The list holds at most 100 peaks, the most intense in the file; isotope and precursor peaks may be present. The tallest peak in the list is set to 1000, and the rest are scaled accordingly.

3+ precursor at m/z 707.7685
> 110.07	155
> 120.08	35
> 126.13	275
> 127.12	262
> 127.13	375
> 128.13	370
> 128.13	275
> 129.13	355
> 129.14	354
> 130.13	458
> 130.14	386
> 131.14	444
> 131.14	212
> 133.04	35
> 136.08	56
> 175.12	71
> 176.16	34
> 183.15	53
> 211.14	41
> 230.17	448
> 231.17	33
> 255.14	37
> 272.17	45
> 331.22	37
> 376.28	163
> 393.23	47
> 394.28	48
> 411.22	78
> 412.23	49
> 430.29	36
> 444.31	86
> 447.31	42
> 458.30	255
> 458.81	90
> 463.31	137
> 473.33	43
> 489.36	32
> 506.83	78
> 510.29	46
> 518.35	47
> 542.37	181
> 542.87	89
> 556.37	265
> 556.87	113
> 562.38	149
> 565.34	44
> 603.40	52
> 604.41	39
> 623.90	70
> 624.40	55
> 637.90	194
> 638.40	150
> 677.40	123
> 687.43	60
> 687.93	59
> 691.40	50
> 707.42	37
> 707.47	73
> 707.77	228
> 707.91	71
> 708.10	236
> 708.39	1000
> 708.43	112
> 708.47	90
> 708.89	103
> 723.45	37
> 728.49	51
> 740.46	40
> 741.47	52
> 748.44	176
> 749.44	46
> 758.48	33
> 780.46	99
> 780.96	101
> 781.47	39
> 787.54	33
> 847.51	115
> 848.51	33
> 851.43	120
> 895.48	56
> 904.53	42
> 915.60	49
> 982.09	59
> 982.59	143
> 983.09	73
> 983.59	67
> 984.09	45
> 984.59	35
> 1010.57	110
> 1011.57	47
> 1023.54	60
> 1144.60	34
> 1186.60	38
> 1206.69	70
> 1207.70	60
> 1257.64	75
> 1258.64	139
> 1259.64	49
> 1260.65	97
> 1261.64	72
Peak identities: 376.28 (y1 +K(tmt)), 463.31 (y2 +S), 562.38 (y3 +V), 677.40 (y4 +D), 748.44 (y5 +A), 847.51 (y6 +V), 1010.57 (y7 +Y), 1206.69 (y9 +PV), 331.22 (b1 +(tmt)-T), 430.29 (b2 +V), 787.54 (b3 +K(tmt)), 394.28 (b3++), 915.60 (b4 +Q), 458.30 (b4++), 506.83 (b5++ +P), 556.37 (b6++ +V), 637.90 (b7++ +Y), 687.43 (b8++ +V), 780.46 (b10++ +AD), 707.77 (p+++), 136.08 (Y immonium), 230.17 (whole tag), 126.13 (tag reporter), 127.12 (tag reporter), 127.13 (tag reporter), 128.13 (tag reporter), 128.13 (tag reporter), 129.13 (tag reporter), 129.14 (tag reporter), 130.13 (tag reporter), 130.14 (tag reporter), 131.14 (tag reporter), 131.14 (tag reporter), 231.17 (whole tag isotope), 458.81 (b4++ isotope), 556.87 (b6++ isotope), 638.40 (b7++ isotope), 687.93 (b8++ isotope), 708.10 (p+++ isotope), 749.44 (y5 isotope), 780.96 (b10++ isotope), 781.47 (b10++ 2nd isotope), 848.51 (y6 isotope), 1011.57 (y7 isotope), 1207.70 (y9 isotope)
Best candidate: (tmt)-TVK(tmt)QPVYVADVSK(tmt)
P(correct): 0.99
Precursor error: +1.1 ppm; Intensity explained: 63%; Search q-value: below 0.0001; Protein: NADH dehydrogenase [ubiquinone] 1 alpha subcomplex subunit 9, mitochondrial (Ndufa9, Q9DC69); Location: 235-247; Order not shown by the fragments: none

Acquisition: This sample is of Mus musculus origin. Sample details: strain: C57BL/6N; sex: male and female mixed in TMT set. Enzyme used for proteolysis: trypsin. Mass spectrometer Orbitrap Exploris 240, fragmentation HCD.